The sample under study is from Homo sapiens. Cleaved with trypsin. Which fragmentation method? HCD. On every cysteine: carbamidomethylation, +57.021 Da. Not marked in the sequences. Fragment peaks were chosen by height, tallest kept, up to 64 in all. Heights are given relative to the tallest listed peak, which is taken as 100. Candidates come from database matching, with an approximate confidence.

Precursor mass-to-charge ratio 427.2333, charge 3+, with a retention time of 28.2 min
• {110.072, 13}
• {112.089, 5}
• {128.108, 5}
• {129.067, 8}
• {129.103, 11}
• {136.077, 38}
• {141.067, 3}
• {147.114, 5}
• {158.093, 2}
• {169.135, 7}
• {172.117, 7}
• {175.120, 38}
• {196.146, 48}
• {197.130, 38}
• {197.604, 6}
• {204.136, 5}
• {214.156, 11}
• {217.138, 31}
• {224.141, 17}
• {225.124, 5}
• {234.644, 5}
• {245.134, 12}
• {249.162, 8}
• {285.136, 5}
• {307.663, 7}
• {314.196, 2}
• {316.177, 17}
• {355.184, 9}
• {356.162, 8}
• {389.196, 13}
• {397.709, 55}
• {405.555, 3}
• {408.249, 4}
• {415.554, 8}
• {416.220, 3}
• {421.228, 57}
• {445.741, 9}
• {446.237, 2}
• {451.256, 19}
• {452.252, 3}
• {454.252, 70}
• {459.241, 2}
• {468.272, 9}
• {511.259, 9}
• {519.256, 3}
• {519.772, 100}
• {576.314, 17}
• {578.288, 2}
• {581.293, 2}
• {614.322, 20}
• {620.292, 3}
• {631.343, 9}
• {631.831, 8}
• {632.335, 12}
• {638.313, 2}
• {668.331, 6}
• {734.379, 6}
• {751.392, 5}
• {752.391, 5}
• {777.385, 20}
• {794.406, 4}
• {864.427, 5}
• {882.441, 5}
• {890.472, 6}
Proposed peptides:
  QLMLYYHRR, very strong
Modifications: none
Elemental formula: C58H90N18O13S
Precursor mass error: +9.8 ppm
Bond coverage: 7 of 8
Protein: Cilia- and flagella-associated protein 298 (CFAP298, P57076)
Residues: 241-249
Measured neutral mass: 1278.678 Da
Identified fragments:
• {110.072, 13} imm H
• {112.089, 5} imm R-NH3
• {128.108, 5} unknown
• {129.067, 8} unknown
• {129.103, 11} unknown
• {136.077, 38} imm Y
• {141.067, 3} unknown
• {147.114, 5} unknown
• {158.093, 2} y1-NH3
• {169.135, 7} unknown
• {172.117, 7} unknown
• {175.120, 38} y1
• {196.146, 48} unknown
• {197.130, 38} unknown
• {197.604, 6} unknown
• {204.136, 5} unknown
• {214.156, 11} a2
• {217.138, 31} internal-LM-CO
• {224.141, 17} b2-H2O
• {225.124, 5} b2-NH3
• {234.644, 5} y3 2+
• {245.134, 12} internal-LM
• {249.162, 8} unknown
• {285.136, 5} unknown
• {307.663, 7} y4-NH3 2+
• {314.196, 2} y2-NH3
• {316.177, 17} y4 2+
• {355.184, 9} b3-H2O
• {356.162, 8} b3-NH3
• {389.196, 13} y5-NH3 2+
• {397.709, 55} y5 2+
• {405.555, 3} unknown
• {408.249, 4} unknown
• {415.554, 8} unknown
• {416.220, 3} unknown
• {421.228, 57} prec-H2O 3+
• {445.741, 9} y6-NH3 2+
• {446.237, 2} unknown
• {451.256, 19} y3-NH3
• {452.252, 3} unknown
• {454.252, 70} y6 2+
• {459.241, 2} unknown
• {468.272, 9} b4-H2O
• {511.259, 9} y7-NH3 2+
• {519.256, 3} unknown
• {519.772, 100} y7 2+
• {576.314, 17} y8 2+
• {578.288, 2} unknown
• {581.293, 2} unknown
• {614.322, 20} y4-NH3
• {620.292, 3} unknown
• {631.343, 9} y4
• {631.831, 8} unknown
• {632.335, 12} unknown
• {638.313, 2} unknown
• {668.331, 6} unknown
• {734.379, 6} unknown
• {751.392, 5} unknown
• {752.391, 5} unknown
• {777.385, 20} y5-NH3
• {794.406, 4} y5
• {864.427, 5} unknown
• {882.441, 5} unknown
• {890.472, 6} y6-NH3